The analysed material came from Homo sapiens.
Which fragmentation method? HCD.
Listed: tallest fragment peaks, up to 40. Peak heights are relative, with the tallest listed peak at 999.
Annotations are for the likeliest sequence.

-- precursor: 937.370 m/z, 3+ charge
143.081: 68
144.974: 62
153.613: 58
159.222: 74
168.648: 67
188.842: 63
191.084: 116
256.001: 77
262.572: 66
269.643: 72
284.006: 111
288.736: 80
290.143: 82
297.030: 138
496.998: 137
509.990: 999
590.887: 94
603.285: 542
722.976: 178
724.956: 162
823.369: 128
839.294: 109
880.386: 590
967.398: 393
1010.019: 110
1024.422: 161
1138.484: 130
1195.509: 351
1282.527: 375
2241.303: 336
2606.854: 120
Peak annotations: 290.143 = y2, 603.285 = y5, 823.369 = y7, 880.386 = y8, 1138.484 = y12, 1195.509 = y13, 1282.527 = y14, 191.084 = a2
Candidate peptides:
1) SMSSGGGSGGGYGN[Deamidated]QDQSGGGGSGGYGQQDR [20%]
2) SMSSGGGSGGGYGNQDQSGGGGSGGYGQQDR at M+1 [15%]
3) SMSSGGGSGGGYGNQ[Deamidated]DQSGGGGSGGYGQQDR [15%]
4) SMSSGGGSGGGYGNQDQ[Deamidated]SGGGGSGGYGQQDR [5%]
5) anything else [45%]
Observed mass: 2809.088 Da